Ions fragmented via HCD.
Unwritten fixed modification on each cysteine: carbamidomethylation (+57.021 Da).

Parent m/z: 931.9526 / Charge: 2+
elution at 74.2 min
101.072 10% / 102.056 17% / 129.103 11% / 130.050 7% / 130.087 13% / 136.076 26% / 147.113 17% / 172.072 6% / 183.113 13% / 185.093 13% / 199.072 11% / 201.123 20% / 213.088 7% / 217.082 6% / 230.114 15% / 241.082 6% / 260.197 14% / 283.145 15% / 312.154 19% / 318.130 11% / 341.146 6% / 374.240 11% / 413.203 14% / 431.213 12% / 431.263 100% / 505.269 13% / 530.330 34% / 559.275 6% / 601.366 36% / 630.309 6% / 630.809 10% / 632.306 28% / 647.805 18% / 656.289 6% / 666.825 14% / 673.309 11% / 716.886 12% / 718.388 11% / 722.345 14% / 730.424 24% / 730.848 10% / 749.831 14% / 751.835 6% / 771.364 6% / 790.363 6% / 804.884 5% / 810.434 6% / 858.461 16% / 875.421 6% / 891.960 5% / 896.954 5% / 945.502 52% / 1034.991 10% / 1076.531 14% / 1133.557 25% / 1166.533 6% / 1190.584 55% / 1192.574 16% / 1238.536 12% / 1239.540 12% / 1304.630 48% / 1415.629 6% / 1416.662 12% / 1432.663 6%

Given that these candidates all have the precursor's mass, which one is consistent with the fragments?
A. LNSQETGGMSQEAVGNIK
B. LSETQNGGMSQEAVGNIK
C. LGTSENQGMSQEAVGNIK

Answer: B (LSETQNGGMSQEAVGNIK).

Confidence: high
Annotated peaks:
y4 431.26
y12 1190.58
y9 945.50
y13 1304.63
y6 601.37
y5 530.33
y11 1133.56
b2 201.12
b3-H2O 312.15
y1 147.11
immonium E 102.06
y8 858.46
TQ internal 230.11
y10 1076.53
y2 260.20
b4-H2O 413.20
b2-H2O 183.11
y1-NH3 130.09
b4 431.21
b6 673.31
SE-H2O internal 199.07
y3 374.24
y1-H2O 129.10
SET internal 318.13
immonium Q 101.07
b14-NH3 1415.63
SE internal 217.08
b6-NH3 656.29
b5 559.28
NG internal 172.07
y17^2 875.42